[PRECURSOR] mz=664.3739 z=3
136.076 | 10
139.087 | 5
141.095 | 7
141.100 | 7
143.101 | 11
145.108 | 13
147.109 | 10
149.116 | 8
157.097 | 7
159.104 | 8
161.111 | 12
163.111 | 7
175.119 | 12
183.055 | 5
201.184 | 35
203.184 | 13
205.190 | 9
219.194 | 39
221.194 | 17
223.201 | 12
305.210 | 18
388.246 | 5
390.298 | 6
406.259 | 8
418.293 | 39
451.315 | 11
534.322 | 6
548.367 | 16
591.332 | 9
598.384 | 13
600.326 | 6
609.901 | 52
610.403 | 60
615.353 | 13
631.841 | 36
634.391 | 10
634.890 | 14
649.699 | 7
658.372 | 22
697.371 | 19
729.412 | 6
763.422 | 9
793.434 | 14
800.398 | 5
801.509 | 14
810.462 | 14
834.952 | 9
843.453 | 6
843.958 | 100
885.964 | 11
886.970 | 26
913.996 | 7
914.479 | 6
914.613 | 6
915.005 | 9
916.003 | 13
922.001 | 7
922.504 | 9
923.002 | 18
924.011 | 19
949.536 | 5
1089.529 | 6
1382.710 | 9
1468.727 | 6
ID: (+304.21)-TGATQYVRPDK(+304.21)F
Certainty: good
Also possible: -
PTMs: an iTRAQ 8-plex tag on the N-terminus and an iTRAQ 8-plex tag on K11
Chemical formula: C76[13C]14H143N23[15N]2O25
Explained intensity: 16%
Bond coverage: 5 of 11
From protein: WW domain-containing protein (PHATR_43786, B5Y5W1)
Protein positions: 218-229
Species: Phaeodactylum tricornutum
Neutral mass: 1990.100 Da
Residues the ladder does not order: G2-A3, T4-Q5, Y6-R8, P9-D10, K11-F12
Ion assignments: 598.38 -> y2 | 810.46 -> y4 | 729.41 -> y9^2 | 793.43 -> y11^2 | 406.26 -> b1 | 534.32 -> b3 | 763.42 -> b5 | 591.33 -> b8^2 | 697.37 -> b10^2 | 949.54 -> y5-NH3 | 658.37 -> precursor-H2O^3 | 136.08 -> Imm-Y | 305.21 -> intact tag

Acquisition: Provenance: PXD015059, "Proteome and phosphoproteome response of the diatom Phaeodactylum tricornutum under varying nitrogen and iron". Taxonomy: Phaeodactylum tricornutum. Trypsin digestion, iTRAQ 8-plex labelling, fractionation, IMAC phosphopeptide enrichment for phospho runs, LC-MS/MS on LTQ Orbitrap Velos or Velos Pro. The sample: material: cells. Proteins were cut into peptides with trypsin. Mass spectrometer: LTQ Orbitrap Velos.